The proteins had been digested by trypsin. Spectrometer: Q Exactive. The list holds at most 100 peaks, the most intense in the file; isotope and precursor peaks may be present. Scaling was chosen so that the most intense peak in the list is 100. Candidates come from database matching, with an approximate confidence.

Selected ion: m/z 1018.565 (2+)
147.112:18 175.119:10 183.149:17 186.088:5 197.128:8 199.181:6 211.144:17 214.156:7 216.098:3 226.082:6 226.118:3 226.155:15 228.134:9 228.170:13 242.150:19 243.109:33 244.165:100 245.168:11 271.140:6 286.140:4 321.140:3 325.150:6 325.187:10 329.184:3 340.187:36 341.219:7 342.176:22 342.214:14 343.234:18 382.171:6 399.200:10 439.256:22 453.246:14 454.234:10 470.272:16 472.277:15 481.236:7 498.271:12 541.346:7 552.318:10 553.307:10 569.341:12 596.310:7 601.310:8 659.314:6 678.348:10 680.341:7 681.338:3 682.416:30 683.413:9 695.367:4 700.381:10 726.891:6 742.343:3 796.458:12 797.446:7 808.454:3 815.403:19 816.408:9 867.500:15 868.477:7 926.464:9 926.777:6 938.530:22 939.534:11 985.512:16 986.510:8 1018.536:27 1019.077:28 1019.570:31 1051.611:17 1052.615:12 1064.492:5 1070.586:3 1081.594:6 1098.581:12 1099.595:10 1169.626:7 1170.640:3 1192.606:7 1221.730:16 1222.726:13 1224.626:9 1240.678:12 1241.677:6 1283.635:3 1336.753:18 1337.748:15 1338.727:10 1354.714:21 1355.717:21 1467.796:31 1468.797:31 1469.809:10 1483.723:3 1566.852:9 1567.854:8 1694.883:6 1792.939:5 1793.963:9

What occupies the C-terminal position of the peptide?
Lysine, K.

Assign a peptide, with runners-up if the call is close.
VKNQVMDGLLAANPIEVPK, near certain, 99%

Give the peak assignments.
147.11 -> y1; 186.09 -> AN internal; 197.13 -> VP internal; 211.14 -> b2-NH3; 226.16 -> y2-H2O; 228.13 -> QV internal; 228.17 -> b2; 243.11 -> NQ internal; 244.17 -> y2; 245.17 -> y2 iso1; 286.14 -> DGL internal; 325.19 -> b3-NH3; 340.19 -> PIE internal; 342.18 -> NQV internal; 342.21 -> b3; 343.23 -> y3; 439.26 -> PIEV internal; 453.25 -> b4-NH3; 470.27 -> b4; 472.28 -> y4; 541.35 -> a5; 552.32 -> b5-NH3; 569.34 -> b5; 682.42 -> y6; 683.41 -> y6 iso1; 700.38 -> b6; 796.46 -> y7; 815.40 -> b7; 816.41 -> b7 iso1; 867.50 -> y8; 938.53 -> y9; 939.53 -> y9 iso1; 985.51 -> b9; 986.51 -> b9 iso1; 1051.61 -> y10; 1052.62 -> y10 iso1; 1098.58 -> b10; 1169.63 -> b11; 1221.73 -> y12; 1222.73 -> y12 iso1; 1240.68 -> b12; 1241.68 -> b12 iso1; 1336.75 -> y13; 1337.75 -> y13 iso1; 1354.71 -> b13; 1355.72 -> b13 iso1; 1467.80 -> y14; 1468.80 -> y14 iso1; 1469.81 -> y14 iso2; 1566.85 -> y15; 1567.85 -> y15 iso1; 1792.94 -> b17

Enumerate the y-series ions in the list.
y1, y2, y3, y4, y6, y7, y8, y9, y10, y12, y13, y14 and y15.

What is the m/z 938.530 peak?
m/z: 938.530 | Ion: y9 | Description: the last 9 residues (AANPIEVPK), charge 1+

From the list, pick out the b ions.
b2, b3, b4, b5, b6, b7, b9, b10, b11, b12, b13 and b17.